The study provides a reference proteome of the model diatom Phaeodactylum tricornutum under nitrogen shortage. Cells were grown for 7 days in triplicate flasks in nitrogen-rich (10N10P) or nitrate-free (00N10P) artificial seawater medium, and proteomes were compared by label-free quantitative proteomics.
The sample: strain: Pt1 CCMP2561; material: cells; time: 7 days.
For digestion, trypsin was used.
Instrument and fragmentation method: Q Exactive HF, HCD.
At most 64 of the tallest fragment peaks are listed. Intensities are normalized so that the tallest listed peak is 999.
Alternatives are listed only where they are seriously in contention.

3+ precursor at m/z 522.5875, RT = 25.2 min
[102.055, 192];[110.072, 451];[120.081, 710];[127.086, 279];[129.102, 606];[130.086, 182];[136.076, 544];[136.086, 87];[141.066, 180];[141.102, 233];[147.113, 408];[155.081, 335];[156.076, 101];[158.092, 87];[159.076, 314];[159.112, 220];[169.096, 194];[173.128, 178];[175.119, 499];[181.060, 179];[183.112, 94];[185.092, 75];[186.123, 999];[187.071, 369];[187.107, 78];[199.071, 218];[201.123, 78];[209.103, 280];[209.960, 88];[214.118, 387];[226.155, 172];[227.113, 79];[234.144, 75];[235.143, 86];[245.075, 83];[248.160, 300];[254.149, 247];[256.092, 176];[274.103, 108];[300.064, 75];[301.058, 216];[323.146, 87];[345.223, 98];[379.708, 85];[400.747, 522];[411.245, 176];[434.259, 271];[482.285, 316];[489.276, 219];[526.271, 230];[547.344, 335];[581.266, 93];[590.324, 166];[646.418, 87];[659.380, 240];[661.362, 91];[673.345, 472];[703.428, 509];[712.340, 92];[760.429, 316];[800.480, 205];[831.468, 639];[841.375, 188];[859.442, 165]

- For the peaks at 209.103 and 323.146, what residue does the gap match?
  Peak-to-peak difference 114.043; matches asparagine (N), residue mass 114.043.

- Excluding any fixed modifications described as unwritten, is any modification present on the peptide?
  Modifications to report: none.

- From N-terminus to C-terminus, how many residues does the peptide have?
  14 residues long.

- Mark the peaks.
  175.119 y1
345.223 y3
482.285 y4
712.340 y6
841.375 y7
209.103 b2
323.146 b3
158.092 y1-NH3
102.055 E immonium
110.072 H immonium
120.081 F immonium

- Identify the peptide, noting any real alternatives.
  #1 AHNVGVFEDDHGLR	confident, 99%
Probably co-isolated: GESVFDVHR, 2+, precursor 523.26. Ions: b2 187.071, b3 274.103, y3 411.245, y4 526.271, y5 673.345, y7 859.442